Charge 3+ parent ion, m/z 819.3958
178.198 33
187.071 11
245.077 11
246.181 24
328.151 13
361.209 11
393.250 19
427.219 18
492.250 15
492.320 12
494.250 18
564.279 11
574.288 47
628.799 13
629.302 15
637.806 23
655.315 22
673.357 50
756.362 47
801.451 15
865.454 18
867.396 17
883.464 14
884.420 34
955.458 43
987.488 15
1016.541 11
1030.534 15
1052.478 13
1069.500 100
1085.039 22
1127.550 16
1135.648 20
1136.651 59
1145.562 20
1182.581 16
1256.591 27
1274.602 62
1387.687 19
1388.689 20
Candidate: EGTPQRLTFDEINAQTYMDVK (confidence 99%)
PTMs: none
Formula: C106H166N28O37S
Theoretical neutral mass: 2455.1689 Da
Bond coverage: 14 of 20
Source protein: 33 kDa subunit of oxygen evolving system of photosystem II (PHYPA_006634, A9SA96)
Protein positions: 81-101
Protein's organism: Physcomitrium patens
Observed mass: 2455.166 Da
Annotation: y2 at 246.18 | y3 at 361.21 | y4 at 492.25 | y5 at 655.32 | y6 at 756.36 | y7 at 884.42 | y8 at 955.46 | y9 at 1069.50 | y10 at 1182.58 | y18^2+ at 1085.04 | b2 at 187.07 | b8 at 883.46 | b9 at 1030.53 | b10 at 1145.56 | b11 at 1274.60 | b11^2+ at 637.81 | b12 at 1387.69 | y7-NH3 at 867.40 | y9-NH3 at 1052.48 | b8-H2O at 865.45 | b10-H2O at 1127.55 | b10-H2O^2+ at 564.28 | b11-H2O at 1256.59 | b11-H2O^2+ at 628.80 | int DE at 245.08 | b11-H2O^2+ iso1 at 629.30 | b12 iso1 at 1388.69

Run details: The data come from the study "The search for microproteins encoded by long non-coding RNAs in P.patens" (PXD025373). The sample analysed here came from Physcomitrium patens. Endogenous peptide extraction as described previously; LC-MS/MS on a Q Exactive HF. Recorded for this sample: material: gametophore; extract: endogenous peptides. A protease was not used on the sample before the peptides were measured. Acquired on Q Exactive HF with HCD.